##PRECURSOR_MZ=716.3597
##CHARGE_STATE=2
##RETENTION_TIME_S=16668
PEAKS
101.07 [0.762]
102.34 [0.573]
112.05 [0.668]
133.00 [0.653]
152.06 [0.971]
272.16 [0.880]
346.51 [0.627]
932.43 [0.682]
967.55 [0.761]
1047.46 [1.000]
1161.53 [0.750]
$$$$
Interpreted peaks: 932.43 y8, 1047.46 y9 +D, 272.16 b3 +VAT
First choice: VATLDNGLNTEER
Estimated confidence: 0.90
Modified residues: none | Formula: C58H98N18O24 | Theoretical neutral mass: 1430.7001 Da | Precursor error: +3.3 ppm | Share of listed intensity explained: 31% | Bonds covered: 3 of 12 | Protein: 14-3-3 protein epsilon (TRIADDRAFT_63383, B3S6H3) | Order not shown by the fragments: V1-T3, N6-R13

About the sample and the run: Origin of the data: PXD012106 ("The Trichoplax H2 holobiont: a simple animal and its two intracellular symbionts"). The material is from Trichoplax sp. H2. Conditions of this sample: material: whole animals. Digestion of the proteins employed trypsin. Instrument: Q Exactive; fragmentation: HCD.